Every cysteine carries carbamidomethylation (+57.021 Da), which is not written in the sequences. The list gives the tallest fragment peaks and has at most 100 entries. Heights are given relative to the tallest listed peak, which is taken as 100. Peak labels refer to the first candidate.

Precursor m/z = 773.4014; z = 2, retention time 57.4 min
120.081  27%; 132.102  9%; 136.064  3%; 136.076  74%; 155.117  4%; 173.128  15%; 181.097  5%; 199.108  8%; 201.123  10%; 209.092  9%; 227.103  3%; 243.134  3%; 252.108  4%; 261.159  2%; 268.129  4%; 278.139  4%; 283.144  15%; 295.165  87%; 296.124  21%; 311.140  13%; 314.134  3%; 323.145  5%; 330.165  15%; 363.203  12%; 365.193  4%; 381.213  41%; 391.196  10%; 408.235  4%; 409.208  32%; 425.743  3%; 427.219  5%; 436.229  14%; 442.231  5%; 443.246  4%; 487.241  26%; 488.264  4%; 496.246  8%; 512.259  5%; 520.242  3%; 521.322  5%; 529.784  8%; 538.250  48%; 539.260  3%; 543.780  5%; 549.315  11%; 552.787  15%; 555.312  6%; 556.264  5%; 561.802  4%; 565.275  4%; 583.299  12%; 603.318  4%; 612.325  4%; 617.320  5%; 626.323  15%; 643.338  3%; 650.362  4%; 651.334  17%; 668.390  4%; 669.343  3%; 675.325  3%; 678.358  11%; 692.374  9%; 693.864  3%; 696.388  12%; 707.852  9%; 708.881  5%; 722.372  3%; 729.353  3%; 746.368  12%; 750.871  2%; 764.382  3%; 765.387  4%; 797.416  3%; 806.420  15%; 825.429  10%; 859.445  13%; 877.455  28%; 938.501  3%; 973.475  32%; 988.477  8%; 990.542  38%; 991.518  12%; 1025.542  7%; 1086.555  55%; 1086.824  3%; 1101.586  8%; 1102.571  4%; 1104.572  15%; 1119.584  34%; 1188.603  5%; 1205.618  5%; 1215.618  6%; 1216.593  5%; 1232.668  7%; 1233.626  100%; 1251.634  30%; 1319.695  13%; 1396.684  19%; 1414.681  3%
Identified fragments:
1233.63,b11-H2O
295.17,y2
136.08,immonium Y
1086.56,b10-H2O
538.25,b5-H2O
990.54,y8
1119.58,y9
409.21,b4-H2O
973.48,b9-H2O
1251.63,b11
877.46,y7
120.08,immonium F
487.24,b9-H2O^2
296.12,b3-H2O
1396.68,b12-H2O
651.33,b6-H2O
173.13,int SL-CO
552.79,b10^2
330.17,int SLE
626.32,b11^2
1104.57,b10
283.14,int FY-CO
806.42,y6
436.23,int LANH
1319.70,y11
311.14,int FY
201.12,int SL
132.10,y1
707.85,b12^2
209.09,b2-H2O
692.37,y5
199.11,a2
1101.59,y9-H2O
496.25,b9^2
1232.67,y10
555.31,y4
442.23,y3
512.26,int NHLF
323.15,int ANH
427.22,b4
556.26,b5
708.88,y12^2
543.78,b10-H2O^2
617.32,b11-H2O^2
365.19,int NHL
252.11,int NH
443.25,int SLEL
314.13,b3
243.13,int LE
722.37,b7-H2O
227.10,b2
669.34,b6
261.16,int LF
Suggested sequence: EPSLELANHLFYL
Estimated probability: 99%
Elemental formula: C73H108N16O21
Calculated mass: 1544.7875 Da
Precursor neutral mass: 1544.788 Da
Residues whose order the peaks leave open: none

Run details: Sample details: run type: standard. Fragmentation was carried out by HCD. No biological sample was used; the peptides were synthesised.